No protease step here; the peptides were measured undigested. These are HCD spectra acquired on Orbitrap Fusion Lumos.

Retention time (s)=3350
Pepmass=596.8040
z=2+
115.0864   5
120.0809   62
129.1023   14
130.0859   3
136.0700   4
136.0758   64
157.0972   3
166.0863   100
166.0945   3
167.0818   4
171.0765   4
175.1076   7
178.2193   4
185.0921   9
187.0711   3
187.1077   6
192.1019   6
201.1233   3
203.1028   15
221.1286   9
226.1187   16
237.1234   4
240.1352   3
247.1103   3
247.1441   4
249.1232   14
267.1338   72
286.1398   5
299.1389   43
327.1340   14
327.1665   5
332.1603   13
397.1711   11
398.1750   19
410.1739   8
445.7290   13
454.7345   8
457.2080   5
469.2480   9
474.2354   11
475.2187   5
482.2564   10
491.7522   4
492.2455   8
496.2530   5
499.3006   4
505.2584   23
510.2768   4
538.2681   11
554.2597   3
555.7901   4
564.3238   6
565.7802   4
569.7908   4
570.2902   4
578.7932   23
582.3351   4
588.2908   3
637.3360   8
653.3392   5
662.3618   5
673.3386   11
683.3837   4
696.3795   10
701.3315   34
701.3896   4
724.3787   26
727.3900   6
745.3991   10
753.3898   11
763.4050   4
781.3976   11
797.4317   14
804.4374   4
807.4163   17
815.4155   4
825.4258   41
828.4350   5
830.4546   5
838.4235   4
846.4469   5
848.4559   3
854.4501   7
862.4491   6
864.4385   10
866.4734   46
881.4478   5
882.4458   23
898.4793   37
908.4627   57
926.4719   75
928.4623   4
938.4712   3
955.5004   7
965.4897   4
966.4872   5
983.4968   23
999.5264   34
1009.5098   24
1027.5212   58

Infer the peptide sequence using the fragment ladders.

Precursor neutral mass is 1191.593 Da (m/z 596.8040, charge state 2+).

Reading from the C-terminal end, the y series starts at water plus a proton (19.018):
y1 166.0863: +147.0685 = F
y2 267.1338: +101.0475 = T
y(n) 753.3898: +486.2560 = residues not identified by this step
y(n) 866.4734: +113.0836 = L/I
From: last y ion; to: whole peptide (MH+); difference: 326.13 = tentatively Y + Y

Beginning at a proton (1.007), read the b ions from the N-terminus:
b2 327.1340: +326.1267 = tentatively Y + Y
b(n) 653.3392: +326.2052 = residues not identified by this step
b(n) 724.3787: +71.0395 = A
b(n) 825.4258: +101.0471 = T
b(n) 926.4719: +101.0461 = T
b(n) 1027.5212: +101.0493 = T
Spacing between the final b ion and MH+ minus water: 147.07 = F

Across the two ladders, b 653.3392 to the complement of y 753.3898: 213.12 = possibly G + R, or N + V (order not shown)

These steps get as far as {326.1267}L{213.12}ATTTF, leaving the gaps open. L is written for L/I.

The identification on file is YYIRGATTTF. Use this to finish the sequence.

YY accounts for the 326.1267 gap (calc. 326.127).
RG accounts for the 213.12 gap (calc. 213.123).
Total: 1191.592 Da calculated, 1191.593 Da from the precursor.

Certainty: 99%
Annotated peaks: Imm-F (120.0809) | Imm-Y (136.0758) | y1+ (166.0863) | int(TT-CO) (175.1076) | int(TT-H2O) (185.0921) | int(TT) (203.1028) | y2-H2O+ (249.1232) | y2+ (267.1338) | a2+ (299.1389) | b2+ (327.1340) | b8-H2O++ (454.7345) | b9-H2O++ (505.2584) | precursor-NH3++ (588.2908) | b5+ (653.3392) | a6+ (696.3795) | b6+ (724.3787) | y7+ (753.3898) | a7+ (797.4317) | b7-H2O+ (807.4163) | b7+ (825.4258) | y8-H2O+ (848.4559) | y8+ (866.4734) | a8+ (898.4793) | b8-H2O+ (908.4627) | b8+ (926.4719) | a9+ (999.5264) | b9-H2O+ (1009.5098) | b9+ (1027.5212)